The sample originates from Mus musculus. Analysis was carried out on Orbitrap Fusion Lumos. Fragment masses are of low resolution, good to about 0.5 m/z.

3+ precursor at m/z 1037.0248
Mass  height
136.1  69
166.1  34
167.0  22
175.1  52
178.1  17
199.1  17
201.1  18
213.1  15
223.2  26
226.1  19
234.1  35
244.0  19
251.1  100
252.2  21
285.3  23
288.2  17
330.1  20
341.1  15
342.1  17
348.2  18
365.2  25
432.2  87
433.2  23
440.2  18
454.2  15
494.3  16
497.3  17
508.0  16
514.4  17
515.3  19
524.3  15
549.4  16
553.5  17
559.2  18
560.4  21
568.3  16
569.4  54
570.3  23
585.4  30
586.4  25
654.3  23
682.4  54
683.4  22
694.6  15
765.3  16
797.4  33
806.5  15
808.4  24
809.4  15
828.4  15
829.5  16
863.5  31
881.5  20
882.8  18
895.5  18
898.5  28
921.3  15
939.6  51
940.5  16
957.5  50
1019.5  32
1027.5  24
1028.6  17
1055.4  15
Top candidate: LHNENAEMDS(ph)DS(ph)SS(ph)S(ph)GTETDLHGSLR
Posterior probability: 10%
Competing matches: LHNENAEMDS(ph)DS(ph)S(ph)S(ph)SGTETDLHGSLR, probability 10%; LHNENAEMDS(ph)DSS(ph)S(ph)S(ph)GTETDLHGSLR, probability 10%; LHNENAEMDS(ph)DS(ph)S(ph)SS(ph)GTETDLHGSLR, probability 10%; another sequence or form, probability 60%
The fragments leave the site open.
Precursor neutral mass: 3108.053 Da
Ions assigned (top candidate):
175.1 y1
223.2 a2
251.1 b2
285.3 y5++
288.2 y2
348.2 b3-NH3
365.2 b3
432.2 y4
433.2 y4 isotope
494.3 b4
514.4 y9++
569.4 y5
570.3 y5 isotope
682.4 y6
683.4 y6 isotope
797.4 y7
808.4 b7
809.4 b7 isotope
898.5 y8
1019.5 y17-H2O++
1027.5 y9